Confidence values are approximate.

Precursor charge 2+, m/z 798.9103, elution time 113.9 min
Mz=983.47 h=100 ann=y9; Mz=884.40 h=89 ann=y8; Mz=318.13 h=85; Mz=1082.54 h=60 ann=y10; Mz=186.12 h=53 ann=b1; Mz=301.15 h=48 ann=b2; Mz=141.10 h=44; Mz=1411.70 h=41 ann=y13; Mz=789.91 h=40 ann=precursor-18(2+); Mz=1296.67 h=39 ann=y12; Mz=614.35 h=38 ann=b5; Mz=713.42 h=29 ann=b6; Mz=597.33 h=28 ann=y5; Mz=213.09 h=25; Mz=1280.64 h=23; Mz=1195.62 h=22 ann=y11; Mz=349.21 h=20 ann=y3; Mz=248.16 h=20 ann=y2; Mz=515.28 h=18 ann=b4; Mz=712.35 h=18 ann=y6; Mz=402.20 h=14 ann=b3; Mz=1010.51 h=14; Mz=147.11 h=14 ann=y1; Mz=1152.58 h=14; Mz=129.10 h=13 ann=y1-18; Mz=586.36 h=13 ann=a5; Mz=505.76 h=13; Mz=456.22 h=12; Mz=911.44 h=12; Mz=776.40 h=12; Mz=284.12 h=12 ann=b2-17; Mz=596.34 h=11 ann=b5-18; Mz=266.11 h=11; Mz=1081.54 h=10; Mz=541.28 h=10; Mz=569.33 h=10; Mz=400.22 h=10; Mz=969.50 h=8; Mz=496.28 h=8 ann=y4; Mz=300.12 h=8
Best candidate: [+57.0215]-KDTLVVGDDTFTTK
Reliability: 0.80
Close rivals: K[+57.0215]DTLVVGDDTFTTK (prob. 0.10)
These differ only in where the modification sits.
Measured neutral mass: 1595.806 Da

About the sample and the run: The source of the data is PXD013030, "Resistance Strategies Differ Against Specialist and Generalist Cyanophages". Experimental condition: organism: Synechococcus; treatment: cyanophage infection. Enzyme: trypsin. MS instrument: Q Exactive | fragmentation: HCD.